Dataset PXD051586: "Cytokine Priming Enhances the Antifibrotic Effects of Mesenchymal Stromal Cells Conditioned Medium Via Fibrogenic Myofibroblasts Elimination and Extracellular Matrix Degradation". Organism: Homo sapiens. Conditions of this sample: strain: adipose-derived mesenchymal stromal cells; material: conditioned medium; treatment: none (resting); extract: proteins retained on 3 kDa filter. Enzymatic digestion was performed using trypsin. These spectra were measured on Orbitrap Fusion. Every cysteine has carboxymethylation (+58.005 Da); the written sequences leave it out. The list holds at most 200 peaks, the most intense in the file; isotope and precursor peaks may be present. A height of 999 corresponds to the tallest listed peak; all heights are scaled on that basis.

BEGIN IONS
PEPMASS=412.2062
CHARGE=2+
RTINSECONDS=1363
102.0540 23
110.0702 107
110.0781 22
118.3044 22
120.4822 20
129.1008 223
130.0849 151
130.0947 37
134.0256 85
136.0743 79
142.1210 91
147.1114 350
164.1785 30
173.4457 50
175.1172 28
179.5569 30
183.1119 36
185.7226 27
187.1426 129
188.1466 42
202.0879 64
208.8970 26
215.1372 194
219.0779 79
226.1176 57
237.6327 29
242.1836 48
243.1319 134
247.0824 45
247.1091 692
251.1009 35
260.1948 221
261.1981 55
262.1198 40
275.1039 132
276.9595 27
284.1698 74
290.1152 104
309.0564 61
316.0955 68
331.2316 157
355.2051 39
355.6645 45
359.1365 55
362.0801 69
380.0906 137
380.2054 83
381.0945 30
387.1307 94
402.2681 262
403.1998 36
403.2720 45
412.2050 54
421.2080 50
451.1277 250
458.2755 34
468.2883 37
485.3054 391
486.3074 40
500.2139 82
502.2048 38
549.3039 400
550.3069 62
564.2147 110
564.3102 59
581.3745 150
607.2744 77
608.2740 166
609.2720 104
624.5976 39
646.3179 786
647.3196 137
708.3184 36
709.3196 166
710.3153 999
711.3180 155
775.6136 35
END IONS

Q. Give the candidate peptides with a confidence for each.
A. LCM[Oxidation]AALK 99%

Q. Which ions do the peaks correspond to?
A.
710.32	y6
646.32	y6-CH4SO
247.11	a2
549.30	y5
485.31	y5-CH4SO
147.11	y1
402.27	y4
451.13	internal CM[Oxidation]AA
129.10	y1-H2O
260.19	y2
331.23	y3
711.32	y6 13C
130.08	y1-NH3
647.32	y6-CH4SO 13C
380.09	internal CM[Oxidation]A
275.10	b2
564.21	b5
290.12	internal M[Oxidation]AA
380.21	parent-CH4SO²⁺
500.21	b5-CH4SO
219.08	internal M[Oxidation]A
550.31	y5 13C
309.06	internal CM[Oxidation]
261.20	y2 13C
412.21	parent²⁺
242.18	y2-H2O
403.27	y4 13C
355.66	y6²⁺
486.31	y5-CH4SO 13C
403.20	parent-H2O²⁺
381.09	internal CM[Oxidation]A 13C